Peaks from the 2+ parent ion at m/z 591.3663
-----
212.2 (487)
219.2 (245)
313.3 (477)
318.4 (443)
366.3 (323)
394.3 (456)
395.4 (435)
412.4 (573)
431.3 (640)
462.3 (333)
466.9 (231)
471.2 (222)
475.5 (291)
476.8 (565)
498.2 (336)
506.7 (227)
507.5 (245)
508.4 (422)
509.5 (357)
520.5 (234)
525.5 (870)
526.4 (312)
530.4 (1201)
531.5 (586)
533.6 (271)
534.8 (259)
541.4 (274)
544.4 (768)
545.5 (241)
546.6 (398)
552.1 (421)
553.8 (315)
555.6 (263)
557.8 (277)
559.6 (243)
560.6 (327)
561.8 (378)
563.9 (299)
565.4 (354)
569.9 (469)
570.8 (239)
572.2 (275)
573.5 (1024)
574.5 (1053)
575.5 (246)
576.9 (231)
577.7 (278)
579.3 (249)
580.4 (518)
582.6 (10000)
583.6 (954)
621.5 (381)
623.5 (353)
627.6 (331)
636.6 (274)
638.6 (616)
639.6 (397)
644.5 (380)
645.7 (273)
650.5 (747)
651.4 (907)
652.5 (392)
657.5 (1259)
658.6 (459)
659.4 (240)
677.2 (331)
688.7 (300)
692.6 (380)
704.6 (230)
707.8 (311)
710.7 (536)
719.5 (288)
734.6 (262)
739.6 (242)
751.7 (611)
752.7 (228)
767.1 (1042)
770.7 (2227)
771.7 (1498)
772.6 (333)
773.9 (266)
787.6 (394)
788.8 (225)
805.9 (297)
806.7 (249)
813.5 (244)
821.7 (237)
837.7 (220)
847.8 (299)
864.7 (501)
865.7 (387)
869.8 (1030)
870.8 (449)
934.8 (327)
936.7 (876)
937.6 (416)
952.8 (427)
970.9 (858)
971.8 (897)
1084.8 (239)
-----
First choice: PNTVIILIGNK
How sure: secure, 99%
Formula: C54H96N14O15 | Calculated monoisotopic mass: 1180.7180 Da | Mass error: +0.1 ppm | Matched intensity: 45% | Cleavages seen: 8 of 10 | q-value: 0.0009 | Precursor neutral mass: 1180.718 Da | Residues whose order the peaks leave open: G9-K11
Fragment assignments: b2 (212.2), b3 (313.3), y3 (318.4), b4-H2O (394.3), b4 (412.4), y4 (431.3), b5-H2O (507.5), b5-NH3 (508.4), b5 (525.5), b5 isotope (526.4), y5 (544.4), y5 isotope (545.5), p-H2O^2 (582.6), b6-NH3 (621.5), b6 (638.6), y6 (657.5), y6 isotope (658.6), b7-NH3 (734.6), b7 (751.7), y7 (770.7), b8 (864.7), y8 (869.8), y8 isotope (870.8), y9-H2O (952.8), y9 (970.9), y10 (1084.8)

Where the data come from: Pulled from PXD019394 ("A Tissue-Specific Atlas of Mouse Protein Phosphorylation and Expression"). Origin (species): Mus musculus. Sample details: run type: fraction series; material: brain; extract: whole proteome, in-gel tryptic digest; fraction: 11. The digestion used trypsin. The mass spectrometer used was LTQ Orbitrap, with CID as the fragmentation method. Fragments were measured at unit resolution, so match them within 0.5 m/z.